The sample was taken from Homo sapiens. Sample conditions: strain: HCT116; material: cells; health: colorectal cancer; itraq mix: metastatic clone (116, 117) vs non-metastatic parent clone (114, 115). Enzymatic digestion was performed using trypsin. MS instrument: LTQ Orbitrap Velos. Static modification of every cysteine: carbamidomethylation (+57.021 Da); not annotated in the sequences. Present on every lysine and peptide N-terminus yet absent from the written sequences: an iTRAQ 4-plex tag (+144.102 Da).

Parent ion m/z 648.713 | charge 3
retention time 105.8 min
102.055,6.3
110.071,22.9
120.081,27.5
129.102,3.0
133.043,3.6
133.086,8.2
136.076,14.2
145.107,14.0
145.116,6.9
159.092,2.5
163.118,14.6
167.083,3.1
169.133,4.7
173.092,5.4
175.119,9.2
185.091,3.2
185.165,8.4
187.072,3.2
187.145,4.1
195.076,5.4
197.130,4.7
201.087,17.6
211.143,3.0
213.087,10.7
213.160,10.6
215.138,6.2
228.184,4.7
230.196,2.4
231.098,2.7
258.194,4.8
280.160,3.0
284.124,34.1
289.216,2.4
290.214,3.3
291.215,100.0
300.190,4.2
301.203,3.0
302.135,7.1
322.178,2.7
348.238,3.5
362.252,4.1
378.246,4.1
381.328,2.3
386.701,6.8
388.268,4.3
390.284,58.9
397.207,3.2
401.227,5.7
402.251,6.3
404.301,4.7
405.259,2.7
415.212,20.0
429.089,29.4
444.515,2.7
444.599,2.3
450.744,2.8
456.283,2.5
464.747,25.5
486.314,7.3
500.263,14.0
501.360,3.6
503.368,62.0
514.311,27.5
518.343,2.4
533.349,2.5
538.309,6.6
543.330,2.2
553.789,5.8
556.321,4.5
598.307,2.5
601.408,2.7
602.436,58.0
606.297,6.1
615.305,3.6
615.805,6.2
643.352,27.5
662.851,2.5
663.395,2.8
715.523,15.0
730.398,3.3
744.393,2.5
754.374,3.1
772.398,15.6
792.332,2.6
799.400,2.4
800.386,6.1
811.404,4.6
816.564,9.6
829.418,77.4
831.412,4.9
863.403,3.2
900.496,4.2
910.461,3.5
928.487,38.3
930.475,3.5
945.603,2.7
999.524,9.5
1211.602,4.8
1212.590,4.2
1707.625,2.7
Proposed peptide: AQGLEEGVAETLVLVK - almost certain, 99%
PTMs: only the fixed ones
Calculated mass: 1943.1183 Da
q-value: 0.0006
From protein: Inactive tyrosine-protein kinase 7 (PTK7, Q13308)
Position in protein: 815-830
Observed mass: 1943.117 Da
Ions assigned:
| m/z | ion |
|---|---|
| 102.055 | Imm-E |
| 173.092 | internal AE-CO |
| 185.165 | internal LV-CO |
| 187.072 | internal EG |
| 187.145 | internal TL-CO |
| 197.130 | internal TL-H2O |
| 201.087 | internal AE |
| 213.087 | internal ET-H2O |
| 213.160 | internal LV |
| 215.138 | internal TL |
| 231.098 | internal ET |
| 284.124 | internal AET-H2O |
| 291.215 | y1 |
| 302.135 | internal AET |
| 390.284 | y2 |
| 401.227 | b3 |
| 486.314 | a4 |
| 503.368 | y3 |
| 514.311 | b4 |
| 602.436 | y4 |
| 643.352 | b5 |
| 715.523 | y5 |
| 772.398 | b6 |
| 811.404 | b7-H2O |
| 816.564 | y6 |
| 829.418 | b7 |
| 900.496 | a8 |
| 928.487 | b8 |
| 945.603 | y7 |
| 999.524 | b9 |
| 1211.602 | b11-H2O |
| 1212.590 | b11-NH3 |